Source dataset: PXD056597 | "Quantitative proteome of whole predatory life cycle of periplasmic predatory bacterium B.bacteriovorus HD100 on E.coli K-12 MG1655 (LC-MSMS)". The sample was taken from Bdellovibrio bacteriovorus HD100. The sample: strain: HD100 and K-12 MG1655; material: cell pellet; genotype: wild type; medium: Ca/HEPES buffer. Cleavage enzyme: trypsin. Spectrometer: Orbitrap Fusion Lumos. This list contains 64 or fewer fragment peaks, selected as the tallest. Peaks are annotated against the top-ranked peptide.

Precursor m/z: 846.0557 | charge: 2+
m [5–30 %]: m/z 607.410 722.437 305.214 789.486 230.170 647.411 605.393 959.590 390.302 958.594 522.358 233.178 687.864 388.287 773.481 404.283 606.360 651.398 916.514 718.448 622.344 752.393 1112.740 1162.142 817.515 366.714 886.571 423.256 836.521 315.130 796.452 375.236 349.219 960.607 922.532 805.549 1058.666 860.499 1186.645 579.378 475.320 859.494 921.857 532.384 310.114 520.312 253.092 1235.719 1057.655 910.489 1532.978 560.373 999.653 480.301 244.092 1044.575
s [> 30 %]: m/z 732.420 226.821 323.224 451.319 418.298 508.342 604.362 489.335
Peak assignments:
y1: 451.319
y2: 579.378
y4: 805.549
b1: 404.283
b2: 475.320
b5: 773.481
b6: 886.571
b7: 999.653
b8: 1112.740
intact tag: 305.214
Best hit: [TMTpro]-VALGQILLQK[TMTpro] (highly likely, 90%)
Modified residues: a TMTpro tag on the N-terminus and a TMTpro tag on K10; Elemental formula: C66[13C]14H141N15[15N]4O19; Theoretical neutral mass: 1690.1002 Da; Share of listed intensity explained: 14%; Bonds covered: 7 of 9; Observed mass: 1690.097 Da